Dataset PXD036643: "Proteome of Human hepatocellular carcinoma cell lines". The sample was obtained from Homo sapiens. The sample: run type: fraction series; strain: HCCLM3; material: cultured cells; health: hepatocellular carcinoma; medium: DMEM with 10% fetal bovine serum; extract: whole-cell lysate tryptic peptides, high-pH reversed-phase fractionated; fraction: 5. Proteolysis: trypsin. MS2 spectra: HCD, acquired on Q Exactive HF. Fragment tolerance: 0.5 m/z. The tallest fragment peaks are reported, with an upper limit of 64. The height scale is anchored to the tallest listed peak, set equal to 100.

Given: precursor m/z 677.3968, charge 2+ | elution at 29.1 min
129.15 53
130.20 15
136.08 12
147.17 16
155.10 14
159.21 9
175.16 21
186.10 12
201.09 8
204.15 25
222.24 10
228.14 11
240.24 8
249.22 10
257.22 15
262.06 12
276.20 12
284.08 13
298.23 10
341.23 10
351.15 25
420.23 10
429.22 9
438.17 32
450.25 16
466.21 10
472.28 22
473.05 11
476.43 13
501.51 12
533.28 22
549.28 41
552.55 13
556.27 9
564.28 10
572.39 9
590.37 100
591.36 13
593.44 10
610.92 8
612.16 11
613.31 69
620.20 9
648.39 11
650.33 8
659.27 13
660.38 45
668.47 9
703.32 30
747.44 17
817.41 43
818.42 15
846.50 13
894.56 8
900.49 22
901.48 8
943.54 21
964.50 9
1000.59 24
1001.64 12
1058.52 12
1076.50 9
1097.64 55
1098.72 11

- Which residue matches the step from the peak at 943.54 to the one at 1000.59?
  The two peaks differ by 57.05; this matches glycine (G), residue mass 57.02.

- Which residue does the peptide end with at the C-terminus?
  K (lysine).

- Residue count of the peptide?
  The peptide is 13 residues long.

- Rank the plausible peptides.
  KKPGPGEPLVFGK
Confidence in the match: 99%

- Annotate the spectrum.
  129.15 y1-H2O; 147.17 y1; 186.10 y2-H2O; 204.15 y2; 240.24 b2-NH3; 257.22 b2; 351.15 y3; 450.25 y4; 472.28 y9²⁺; 549.28 y11²⁺; 613.31 y12²⁺; 660.38 y6; 668.47 prec-H2O²⁺; 846.50 y8; 943.54 y9; 1000.59 y10; 1001.64 y10 M+1; 1097.64 y11; 1098.72 y11 M+1

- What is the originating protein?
  Branched-chain-amino-acid aminotransferase, mitochondrial (BCAT2, O15382), residues 47 to 59.

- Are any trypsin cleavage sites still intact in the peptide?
  Uncut after K1; total 1.

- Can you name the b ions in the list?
  b2.